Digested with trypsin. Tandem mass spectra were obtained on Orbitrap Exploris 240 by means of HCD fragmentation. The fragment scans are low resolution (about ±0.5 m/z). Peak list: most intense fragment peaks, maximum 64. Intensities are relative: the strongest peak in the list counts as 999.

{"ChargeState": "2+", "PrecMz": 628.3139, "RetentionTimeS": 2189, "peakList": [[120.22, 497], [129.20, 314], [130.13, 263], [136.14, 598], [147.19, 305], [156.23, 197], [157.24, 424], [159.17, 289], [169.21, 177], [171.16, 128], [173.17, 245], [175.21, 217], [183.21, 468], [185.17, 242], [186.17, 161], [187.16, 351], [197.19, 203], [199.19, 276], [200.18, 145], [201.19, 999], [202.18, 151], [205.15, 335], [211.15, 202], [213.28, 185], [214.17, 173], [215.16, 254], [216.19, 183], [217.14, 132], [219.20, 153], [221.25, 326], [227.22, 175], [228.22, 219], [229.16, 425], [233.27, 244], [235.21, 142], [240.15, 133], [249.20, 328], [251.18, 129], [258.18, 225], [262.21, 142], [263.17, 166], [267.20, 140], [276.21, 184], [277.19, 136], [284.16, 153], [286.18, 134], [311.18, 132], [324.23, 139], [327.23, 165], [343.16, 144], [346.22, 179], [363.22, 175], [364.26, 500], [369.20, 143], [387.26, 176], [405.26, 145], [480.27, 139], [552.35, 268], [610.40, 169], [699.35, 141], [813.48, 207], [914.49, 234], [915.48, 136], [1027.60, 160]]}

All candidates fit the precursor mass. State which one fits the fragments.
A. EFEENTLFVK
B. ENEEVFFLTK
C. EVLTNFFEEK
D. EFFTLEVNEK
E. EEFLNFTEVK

The answer is EVLTNFFEEK, option C.

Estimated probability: 0.99
Peak identities:
m/z 120.22: F immonium
m/z 129.20: y1-H2O
m/z 147.19: y1
m/z 201.19: a2
m/z 211.15: b2-H2O
m/z 229.16: b2
m/z 258.18: y2-H2O
m/z 276.21: y2
m/z 324.23: b3-H2O
m/z 387.26: y3-H2O
m/z 405.26: y3
m/z 552.35: y4
m/z 699.35: y5
m/z 813.48: y6
m/z 914.49: y7
m/z 915.48: y7 isotope
m/z 1027.60: y8